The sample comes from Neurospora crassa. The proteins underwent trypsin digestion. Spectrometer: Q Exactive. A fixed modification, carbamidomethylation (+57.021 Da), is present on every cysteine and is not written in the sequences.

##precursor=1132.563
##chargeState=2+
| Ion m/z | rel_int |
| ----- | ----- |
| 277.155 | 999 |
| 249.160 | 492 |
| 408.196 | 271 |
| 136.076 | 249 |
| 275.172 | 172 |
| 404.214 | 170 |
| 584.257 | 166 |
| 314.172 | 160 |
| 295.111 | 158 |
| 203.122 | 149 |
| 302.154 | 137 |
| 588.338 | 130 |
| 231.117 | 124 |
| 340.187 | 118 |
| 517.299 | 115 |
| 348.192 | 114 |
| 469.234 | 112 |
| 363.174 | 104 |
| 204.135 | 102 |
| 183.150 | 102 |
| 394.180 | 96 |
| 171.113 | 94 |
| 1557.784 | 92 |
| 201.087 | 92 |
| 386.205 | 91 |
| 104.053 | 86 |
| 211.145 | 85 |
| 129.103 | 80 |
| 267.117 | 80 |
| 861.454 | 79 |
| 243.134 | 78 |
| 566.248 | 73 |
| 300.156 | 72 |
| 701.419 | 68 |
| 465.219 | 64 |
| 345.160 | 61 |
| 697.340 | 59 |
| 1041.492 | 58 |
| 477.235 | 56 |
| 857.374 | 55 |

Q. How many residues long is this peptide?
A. A total of 20 residues.

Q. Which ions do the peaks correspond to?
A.
Imm-M 104.05
y1-H2O 129.10
Imm-Y 136.08
internal VA 171.11
internal PL-CO 183.15
internal AE 201.09
internal MV-CO 203.12
y2 204.14
internal PL 211.15
internal MV 231.12
internal LE 243.13
a2 249.16
internal YM-CO 267.12
y3 275.17
b2 277.16
internal YM 295.11
internal VAE 300.16
internal MVA 302.15
internal AIE 314.17
internal EPL 340.19
internal CLA 345.16
y4-H2O 386.21
internal YMV 394.18
y4 404.21
b3 408.20
internal YMVA 465.22
internal EPLE 469.23
y5 517.30
internal PLEED 584.26
y6 588.34
internal PLEEDL 697.34
y7 701.42
y8 861.45
y14 1557.78

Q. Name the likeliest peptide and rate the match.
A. LYMVAEPLEEDLCLAIEAGK (prob. 99%)

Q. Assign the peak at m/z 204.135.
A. m/z 204.135 is due to y2, that is, the last 2 residues (GK), charge 1+.